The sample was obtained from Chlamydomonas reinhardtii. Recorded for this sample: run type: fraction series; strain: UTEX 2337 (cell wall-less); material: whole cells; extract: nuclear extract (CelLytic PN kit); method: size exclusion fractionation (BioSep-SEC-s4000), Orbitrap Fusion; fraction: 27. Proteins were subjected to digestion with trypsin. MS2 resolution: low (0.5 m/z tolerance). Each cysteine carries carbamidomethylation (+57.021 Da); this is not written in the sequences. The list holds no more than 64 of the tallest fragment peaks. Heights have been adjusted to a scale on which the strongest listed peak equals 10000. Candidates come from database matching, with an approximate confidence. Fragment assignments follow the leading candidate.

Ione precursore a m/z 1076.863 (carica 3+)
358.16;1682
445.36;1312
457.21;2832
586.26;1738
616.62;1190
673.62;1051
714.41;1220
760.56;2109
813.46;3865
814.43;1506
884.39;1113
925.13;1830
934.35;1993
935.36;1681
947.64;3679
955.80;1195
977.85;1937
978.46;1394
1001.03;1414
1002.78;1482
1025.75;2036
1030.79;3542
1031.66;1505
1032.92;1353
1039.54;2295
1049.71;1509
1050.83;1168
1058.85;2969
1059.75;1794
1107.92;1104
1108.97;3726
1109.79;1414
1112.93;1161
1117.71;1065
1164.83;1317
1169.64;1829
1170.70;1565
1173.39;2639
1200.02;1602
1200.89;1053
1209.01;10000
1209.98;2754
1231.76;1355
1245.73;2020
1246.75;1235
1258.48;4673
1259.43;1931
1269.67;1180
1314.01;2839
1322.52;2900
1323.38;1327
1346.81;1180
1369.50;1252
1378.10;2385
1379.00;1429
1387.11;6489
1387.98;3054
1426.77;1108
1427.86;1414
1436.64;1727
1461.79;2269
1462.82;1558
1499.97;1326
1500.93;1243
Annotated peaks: y4 445.36; y6 673.62; y7 760.56; y9 1002.78; y10 1117.71; y11 1231.76; y11 2+ 616.62; y12 1346.81; y13 1461.79; y18 2+ 1030.79; y20 2+ 1108.97; y21 2+ 1173.39; y22 2+ 1209.01; y23 2+ 1258.48; y24 2+ 1322.52; y25 2+ 1387.11; y25 3+ 925.13; y26 2+ 1436.64; y28 3+ 1039.54; b3 358.16; b4 457.21; b5 586.26; b6 714.41; b7 813.46; b11 1169.64; b13 1426.77; b8 or b16 2+ 884.39; a12 or b23-H2O 2+ 1269.67; b7 13C 814.43; b11 13C 1170.70; y13 13C 1462.82
Candidates: {"(ac)-ADEVEQVAEGVKELEVDDNDELSLDLGKK": "firm, 99%"}
Modifications: acetylation on the N-terminus
Calculated monoisotopic mass: 3227.5569 Da
Intensity explained: 56%
Neutral mass: 3227.567 Da
Order taken from the database: D2-E3, G10-V11, K12-E13, L14-V16, E21-L22, L24-D25, L26-K29